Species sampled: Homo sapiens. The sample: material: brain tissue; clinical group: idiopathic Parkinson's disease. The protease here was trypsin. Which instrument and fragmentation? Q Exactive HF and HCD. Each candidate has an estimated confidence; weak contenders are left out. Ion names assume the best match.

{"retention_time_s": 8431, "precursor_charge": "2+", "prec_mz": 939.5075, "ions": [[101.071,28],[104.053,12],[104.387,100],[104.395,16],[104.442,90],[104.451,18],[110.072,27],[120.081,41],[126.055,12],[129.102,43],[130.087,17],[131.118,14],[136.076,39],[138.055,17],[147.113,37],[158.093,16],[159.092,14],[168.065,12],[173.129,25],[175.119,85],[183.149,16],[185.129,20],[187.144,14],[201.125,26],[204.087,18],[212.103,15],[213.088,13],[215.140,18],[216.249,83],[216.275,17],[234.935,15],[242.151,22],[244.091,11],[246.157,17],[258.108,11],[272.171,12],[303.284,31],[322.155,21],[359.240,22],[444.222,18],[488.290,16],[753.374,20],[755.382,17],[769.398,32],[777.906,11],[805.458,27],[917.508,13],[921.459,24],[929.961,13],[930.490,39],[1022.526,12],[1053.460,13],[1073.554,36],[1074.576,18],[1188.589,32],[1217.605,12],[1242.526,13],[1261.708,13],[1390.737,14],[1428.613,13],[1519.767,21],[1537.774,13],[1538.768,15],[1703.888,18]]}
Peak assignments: immonium Q 101.071, y1-17 158.093, y1 175.119, y2 246.157, y3 359.240, y4 488.290, y13-17^2 769.398, y13^2 777.906, b7 805.458, parent-18^2 930.490, y9 1073.554, y10 1188.589, b11 1261.708, b12 1390.737, b13 1519.767, y13-17 1537.774, y13-17 13C 1538.768, b15 1703.888
Peptide matches:
1) (-17.03)-QLVPIRDQSLQEELAR (very strong, 99%)
Chemical formula: C81H136N24O27 | Monoisotopic mass: 1877.0007 Da | Explained intensity: 30% | Backbone bonds with an ion: 8 of 15 | Protein: Alpha-actinin-2 (ACTN2, P35609) | Location: 616-631 | Protein's organism: Homo sapiens | Order taken from the database: Q1-V3, P4-R6, Q8-Q11